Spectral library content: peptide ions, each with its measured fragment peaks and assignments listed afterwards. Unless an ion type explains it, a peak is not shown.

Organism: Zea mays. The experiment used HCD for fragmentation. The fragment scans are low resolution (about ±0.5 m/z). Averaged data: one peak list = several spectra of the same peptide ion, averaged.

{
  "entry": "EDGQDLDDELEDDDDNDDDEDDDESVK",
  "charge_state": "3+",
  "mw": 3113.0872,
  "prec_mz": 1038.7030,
  "MZ": [147.09, 245.04, 333.14, 462.28, 692.39, 773.42, 917.46, 936.45, 937.65, 1051.40, 1166.47, 1281.59],
  "int": [100.0, 62.6, 81.8, 64.3, 49.0, 57.3, 58.4, 93.8, 53.9, 75.1, 91.3, 55.2],
  "label": ["y1+", "b2+", "y3+", "y4+", "y6+", "b7+", "b16++", "y8+", "y8+ M+1", "y9+", "y10+", "y11+"]
}
Match probability: 99%

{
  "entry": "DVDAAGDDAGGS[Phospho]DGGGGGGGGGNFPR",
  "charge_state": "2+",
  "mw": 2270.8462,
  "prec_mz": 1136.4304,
  "MZ": [187.08, 373.22, 472.21, 590.33, 647.36, 704.39, 761.45, 875.43, 932.50, 933.52, 989.57, 990.54, 1046.52, 1161.60, 1230.56, 1287.68, 1288.61, 1344.69, 1345.59],
  "int": [100.0, 38.5, 29.6, 34.5, 40.5, 36.0, 41.5, 43.8, 58.0, 35.1, 42.9, 27.8, 100.0, 26.5, 15.1, 34.1, 26.5, 70.7, 57.0],
  "label": ["a2+", "a4+", "b5+", "y5+", "y6+", "y7+", "y8+", "y10+", "y11+", "y11+ M+1", "y12+", "y12+ M+1", "y13+", "y14+", "y15-H3PO4+", "y16-H3PO4+", "y16-H3PO4+ M+1", "y17-H3PO4+", "y17-H3PO4+ M+1"]
}
Match probability: 99%